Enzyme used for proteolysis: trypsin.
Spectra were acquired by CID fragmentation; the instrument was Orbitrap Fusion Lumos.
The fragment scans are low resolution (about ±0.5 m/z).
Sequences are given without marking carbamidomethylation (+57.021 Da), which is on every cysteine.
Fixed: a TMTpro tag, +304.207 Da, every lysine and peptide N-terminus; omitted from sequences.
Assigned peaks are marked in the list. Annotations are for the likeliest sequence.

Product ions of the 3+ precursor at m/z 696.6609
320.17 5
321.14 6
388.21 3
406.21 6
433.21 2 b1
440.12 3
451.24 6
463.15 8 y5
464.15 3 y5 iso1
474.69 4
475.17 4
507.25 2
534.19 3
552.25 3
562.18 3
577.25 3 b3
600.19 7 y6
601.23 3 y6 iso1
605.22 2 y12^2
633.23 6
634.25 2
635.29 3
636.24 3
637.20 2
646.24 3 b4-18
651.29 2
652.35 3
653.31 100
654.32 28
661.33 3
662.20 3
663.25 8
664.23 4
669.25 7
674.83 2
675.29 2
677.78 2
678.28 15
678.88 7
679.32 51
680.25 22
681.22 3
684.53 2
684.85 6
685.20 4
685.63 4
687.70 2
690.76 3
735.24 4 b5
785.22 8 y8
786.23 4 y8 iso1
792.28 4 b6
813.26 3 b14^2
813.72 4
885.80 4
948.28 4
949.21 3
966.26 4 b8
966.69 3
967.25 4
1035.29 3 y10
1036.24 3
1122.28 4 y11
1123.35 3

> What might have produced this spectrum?
QGSSAGSSSSYGQHGSGSR
ID confidence: 99%
Alternative assignments: none in contention